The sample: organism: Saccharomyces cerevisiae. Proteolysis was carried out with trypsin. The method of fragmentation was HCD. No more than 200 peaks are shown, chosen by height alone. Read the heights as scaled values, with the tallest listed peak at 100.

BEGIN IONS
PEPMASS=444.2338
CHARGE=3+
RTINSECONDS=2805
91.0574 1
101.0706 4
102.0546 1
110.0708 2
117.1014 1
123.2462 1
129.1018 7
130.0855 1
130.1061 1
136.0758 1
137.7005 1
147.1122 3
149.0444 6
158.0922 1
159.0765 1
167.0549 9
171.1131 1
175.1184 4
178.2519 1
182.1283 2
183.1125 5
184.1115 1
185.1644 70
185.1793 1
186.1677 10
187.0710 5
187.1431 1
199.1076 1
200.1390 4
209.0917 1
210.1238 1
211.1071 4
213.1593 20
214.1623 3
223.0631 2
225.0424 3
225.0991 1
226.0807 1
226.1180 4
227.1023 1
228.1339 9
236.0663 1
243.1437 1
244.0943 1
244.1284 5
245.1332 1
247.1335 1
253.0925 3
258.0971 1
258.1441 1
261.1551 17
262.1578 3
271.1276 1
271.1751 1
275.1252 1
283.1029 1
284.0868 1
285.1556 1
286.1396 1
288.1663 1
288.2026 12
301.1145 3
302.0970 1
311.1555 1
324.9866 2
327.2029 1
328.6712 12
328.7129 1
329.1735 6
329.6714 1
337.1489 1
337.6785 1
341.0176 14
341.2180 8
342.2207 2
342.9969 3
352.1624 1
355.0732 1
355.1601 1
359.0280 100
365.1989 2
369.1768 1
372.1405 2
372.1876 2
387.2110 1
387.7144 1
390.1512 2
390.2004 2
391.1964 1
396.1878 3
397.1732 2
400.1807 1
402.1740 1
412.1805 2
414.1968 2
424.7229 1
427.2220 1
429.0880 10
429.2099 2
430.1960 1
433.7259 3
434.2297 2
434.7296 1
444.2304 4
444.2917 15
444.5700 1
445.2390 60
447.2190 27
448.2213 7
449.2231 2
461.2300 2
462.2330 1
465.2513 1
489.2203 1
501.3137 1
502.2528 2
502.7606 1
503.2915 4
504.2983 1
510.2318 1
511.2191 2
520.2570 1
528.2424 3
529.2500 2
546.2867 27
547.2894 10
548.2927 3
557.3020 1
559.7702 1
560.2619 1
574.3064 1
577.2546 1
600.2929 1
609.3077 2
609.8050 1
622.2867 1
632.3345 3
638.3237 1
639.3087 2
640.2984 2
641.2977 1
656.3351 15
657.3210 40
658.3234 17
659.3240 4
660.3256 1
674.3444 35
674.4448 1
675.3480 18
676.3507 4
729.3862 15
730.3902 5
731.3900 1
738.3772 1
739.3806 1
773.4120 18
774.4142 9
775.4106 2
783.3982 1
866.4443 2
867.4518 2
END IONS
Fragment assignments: 175.1184 -> y1 | 503.2915 -> y5 | 632.3345 -> y6 | 729.3862 -> y7 | 365.1989 -> y7++ | 866.4443 -> y8 | 433.7259 -> y8++ | 502.2528 -> y9++ | 559.7702 -> y10++ | 609.3077 -> y11++ | 213.1593 -> b2 | 158.0922 -> y1-NH3 | 243.1437 -> y5-H2O++ | 424.7229 -> y8-H2O++ | 600.2929 -> y11-H2O++ | 185.1644 -> a2 | 444.2304 -> p+++ | 258.1441 -> int GLS | 352.1624 -> int VDH | 390.1512 -> int DHH | 489.2203 -> int VDHH | 102.0546 -> imm. E | 110.0708 -> imm. H | 186.1677 -> a2 13C | 214.1623 -> b2 13C | 434.2297 -> y8++ 13C | 434.7296 -> y8++ 13C2 | 504.2983 -> y5 13C | 609.8050 -> y11++ 13C | 730.3902 -> y7 13C | 731.3900 -> y7 13C2 | 867.4518 -> y8 13C
First choice: LVDHHPEGLSAR (secure)
Bonds covered: 8 of 11 | Stretches of unproven order: G8-A11
Probable second peptide in the scan: IVQVGENK (2+), giving 147.1122 -> y1 | 261.1551 -> y2 | 341.2180 -> b3 | 390.2004 -> y3 | 447.2190 -> y4 | 546.2867 -> y5 | 674.3444 -> y6 | 773.4120 -> y7